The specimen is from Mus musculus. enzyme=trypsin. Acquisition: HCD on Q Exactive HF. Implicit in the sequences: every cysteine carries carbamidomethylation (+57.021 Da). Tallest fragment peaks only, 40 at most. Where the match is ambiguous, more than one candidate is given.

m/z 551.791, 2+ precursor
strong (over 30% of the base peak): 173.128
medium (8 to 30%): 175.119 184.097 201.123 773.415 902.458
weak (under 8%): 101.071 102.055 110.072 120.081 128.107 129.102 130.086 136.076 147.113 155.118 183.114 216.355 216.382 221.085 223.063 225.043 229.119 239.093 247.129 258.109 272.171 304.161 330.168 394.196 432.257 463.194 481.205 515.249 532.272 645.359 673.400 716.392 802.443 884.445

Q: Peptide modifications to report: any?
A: Yes - succinylation on K7.

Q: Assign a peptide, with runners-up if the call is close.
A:
1. TVEGALK(succ)ER - 99%

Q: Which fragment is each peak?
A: 102.055 (imm. E); 173.128 (a2); 175.119 (y1); 183.114 (b2-H2O); 201.123 (b2); 229.119 (internal VE); 258.109 (internal EGA); 304.161 (y2); 330.168 (b3); 515.249 (y3-NH3); 532.272 (y3); 645.359 (y4); 716.392 (y5); 773.415 (y6); 884.445 (y7-H2O); 902.458 (y7)

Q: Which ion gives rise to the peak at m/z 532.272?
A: Ion y3 is the peak at m/z 532.272: the last 3 residues (KER), charge 1+.

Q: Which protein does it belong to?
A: MICOS complex subunit Mic60 (Immt, Q8CAQ8), residues 275 to 283.

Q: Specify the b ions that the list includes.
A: b2 and b3.